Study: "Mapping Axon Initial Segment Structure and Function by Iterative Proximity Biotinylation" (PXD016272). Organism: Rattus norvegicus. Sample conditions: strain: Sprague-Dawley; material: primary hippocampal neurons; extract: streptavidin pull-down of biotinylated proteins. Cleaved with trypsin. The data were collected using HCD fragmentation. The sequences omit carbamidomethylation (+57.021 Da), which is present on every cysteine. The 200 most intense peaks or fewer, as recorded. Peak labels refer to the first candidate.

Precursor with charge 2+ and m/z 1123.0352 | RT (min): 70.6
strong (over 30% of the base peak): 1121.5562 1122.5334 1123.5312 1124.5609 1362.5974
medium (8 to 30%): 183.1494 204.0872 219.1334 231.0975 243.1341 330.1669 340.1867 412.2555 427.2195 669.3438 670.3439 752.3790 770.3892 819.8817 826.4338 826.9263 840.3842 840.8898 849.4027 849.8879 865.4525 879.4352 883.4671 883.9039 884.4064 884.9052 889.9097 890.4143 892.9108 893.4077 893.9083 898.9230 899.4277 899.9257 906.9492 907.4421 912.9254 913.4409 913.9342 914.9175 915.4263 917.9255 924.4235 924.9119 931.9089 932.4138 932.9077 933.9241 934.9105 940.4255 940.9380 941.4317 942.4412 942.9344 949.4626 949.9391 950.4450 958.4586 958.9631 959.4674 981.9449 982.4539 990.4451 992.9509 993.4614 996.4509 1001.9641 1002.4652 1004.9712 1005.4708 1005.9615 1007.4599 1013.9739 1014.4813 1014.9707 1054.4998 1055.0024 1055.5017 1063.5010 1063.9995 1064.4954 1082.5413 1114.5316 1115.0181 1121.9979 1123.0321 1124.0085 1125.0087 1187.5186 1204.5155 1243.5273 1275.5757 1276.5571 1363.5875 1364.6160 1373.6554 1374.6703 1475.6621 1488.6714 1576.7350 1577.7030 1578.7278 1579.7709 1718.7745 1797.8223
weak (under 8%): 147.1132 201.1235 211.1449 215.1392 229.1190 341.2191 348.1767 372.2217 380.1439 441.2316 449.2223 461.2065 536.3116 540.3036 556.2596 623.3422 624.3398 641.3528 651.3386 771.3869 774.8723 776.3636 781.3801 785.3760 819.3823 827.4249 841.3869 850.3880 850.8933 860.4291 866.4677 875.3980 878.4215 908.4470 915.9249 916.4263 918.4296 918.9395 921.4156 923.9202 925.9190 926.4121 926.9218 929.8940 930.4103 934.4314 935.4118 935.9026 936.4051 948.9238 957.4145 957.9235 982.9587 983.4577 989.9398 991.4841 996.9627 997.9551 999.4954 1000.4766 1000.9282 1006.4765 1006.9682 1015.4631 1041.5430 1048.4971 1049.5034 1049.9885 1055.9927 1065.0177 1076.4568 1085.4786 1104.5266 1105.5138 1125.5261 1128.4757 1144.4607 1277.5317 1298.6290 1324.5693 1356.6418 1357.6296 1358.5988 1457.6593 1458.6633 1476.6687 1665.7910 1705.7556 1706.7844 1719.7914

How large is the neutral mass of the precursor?
Taking the proton mass 1.00728 off the m/z and then multiplying by 2 gives 2244.056 Da.

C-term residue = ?
Residue: threonine (T).

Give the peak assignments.
219.1334,y2
348.1767,y3
449.2223,y4
1076.4568,y10
1204.5155,y11
1275.5757,y12
1362.5974,y13
1475.6621,y14
1576.7350,y15
1705.7556,y16
958.4586,y18^2
1001.9641,y19^2
243.1341,b2
330.1669,b3
427.2195,b4
540.3036,b5
669.3438,b6
770.3892,b7
883.4671,b8
1041.5430,b10
1665.7910,b16
898.9230,b17^2
949.4626,b18^2
1013.9739,b19^2
1063.5010,b20^2
201.1235,y2-H2O
1187.5186,y11-NH3
1457.6593,y14-H2O
1458.6633,y14-NH3
949.9391,y18-NH3^2
992.9509,y19-H2O^2
993.4614,y19-NH3^2
651.3386,b6-H2O
752.3790,b7-H2O
865.4525,b8-H2O
781.3801,b15-NH3^2
889.9097,b17-H2O^2
890.4143,b17-NH3^2
940.4255,b18-H2O^2
1004.9712,b19-H2O^2
1005.4708,b19-NH3^2
1054.4998,b20-H2O^2
1055.0024,b20-NH3^2
215.1392,a2
641.3528,a6
1114.5316,parent-NH3^2
1123.0321,parent^2
183.1494,internal PL-CO
211.1449,internal PL
229.1190,internal EV
231.0975,internal ET
340.1867,internal PLE
441.2316,internal PLET
461.2065,internal MTEV
670.3439,b6+i
771.3869,b7+i
899.4277,b17^2+i
899.9257,b17^2+2i
950.4450,y18-NH3^2+i
958.9631,y18^2+i
959.4674,y18^2+2i
1002.4652,y19^2+i
1014.4813,b19^2+i
1055.5017,b20-NH3^2+i
1063.9995,b20^2+i
1064.4954,b20^2+2i
1476.6687,y14+i

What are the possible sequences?
1. IESPLETLSAQNHSASMTEVT (firm, 99%)

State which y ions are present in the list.
y2, y3, y4, y10, y11, y12, y13, y14, y15, y16, y18 and y19.